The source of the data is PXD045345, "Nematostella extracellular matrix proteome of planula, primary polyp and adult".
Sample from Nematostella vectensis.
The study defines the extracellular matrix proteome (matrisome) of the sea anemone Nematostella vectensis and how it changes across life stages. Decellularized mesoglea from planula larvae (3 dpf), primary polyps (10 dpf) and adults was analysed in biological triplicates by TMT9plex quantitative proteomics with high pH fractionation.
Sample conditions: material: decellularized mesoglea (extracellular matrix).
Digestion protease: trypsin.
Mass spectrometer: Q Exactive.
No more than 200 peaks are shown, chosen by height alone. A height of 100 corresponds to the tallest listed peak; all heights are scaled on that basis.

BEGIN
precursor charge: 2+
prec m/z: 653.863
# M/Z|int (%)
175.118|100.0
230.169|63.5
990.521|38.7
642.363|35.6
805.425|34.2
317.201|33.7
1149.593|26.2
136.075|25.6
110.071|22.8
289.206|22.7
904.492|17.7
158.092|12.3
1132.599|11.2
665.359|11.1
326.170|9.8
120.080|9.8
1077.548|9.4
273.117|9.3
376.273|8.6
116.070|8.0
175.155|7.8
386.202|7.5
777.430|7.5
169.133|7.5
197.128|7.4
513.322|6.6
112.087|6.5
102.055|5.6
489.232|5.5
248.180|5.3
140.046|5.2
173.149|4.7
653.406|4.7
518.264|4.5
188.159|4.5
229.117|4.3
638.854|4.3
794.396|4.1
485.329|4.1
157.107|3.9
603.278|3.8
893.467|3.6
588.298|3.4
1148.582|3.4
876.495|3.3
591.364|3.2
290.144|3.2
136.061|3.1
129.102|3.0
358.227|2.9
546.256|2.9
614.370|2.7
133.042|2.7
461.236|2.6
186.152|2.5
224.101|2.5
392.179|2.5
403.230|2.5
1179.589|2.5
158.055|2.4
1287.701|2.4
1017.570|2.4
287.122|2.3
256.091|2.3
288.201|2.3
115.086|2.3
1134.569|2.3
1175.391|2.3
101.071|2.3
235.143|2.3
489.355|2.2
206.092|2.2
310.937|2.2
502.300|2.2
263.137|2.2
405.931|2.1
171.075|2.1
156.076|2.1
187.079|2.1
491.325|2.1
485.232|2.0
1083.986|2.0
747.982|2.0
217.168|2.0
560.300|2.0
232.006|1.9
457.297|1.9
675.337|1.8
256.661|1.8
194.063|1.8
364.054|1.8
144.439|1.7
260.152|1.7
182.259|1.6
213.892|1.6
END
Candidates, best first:
#1 (tmt)-SPVEYVLDR (high, 99%)
Share of listed intensity explained: 70%; Cleavages seen: 8 of 8; From protein: Uncharacterized protein (NEMVEDRAFT_v1g241555, A7RYG2); Position in protein: 669-677; Precursor neutral mass: 1305.711 Da; Specificity: one end was not made by the enzyme
Peak identities:
ion	m/z
y1	175.118
intact tag	230.169
y8	990.521
b4	642.363
b5	805.425
b1	317.201
imm. Y	136.075
a1	289.206
b6	904.492
y1-NH3	158.092
b8	1132.599
y5	665.359
int(PVE)	326.170
y2-NH3	273.117
y3-NH3	386.202
a5	777.430
int(PV-CO)	169.133
int(PV)	197.128
b3	513.322
imm. R-NH3	112.087
imm. E	102.055
int(PVEY)	489.232
int(VE)	229.117
y6	794.396
a3	485.329
y1-H2O	157.107
y7	893.467
int(PVEYV)	588.298
a6	876.495
y2	290.144
a4	614.370
int(VEY)	392.179
y3	403.230
b7	1017.570
int(YV-CO)	235.143
y4	502.300
int(YV)	263.137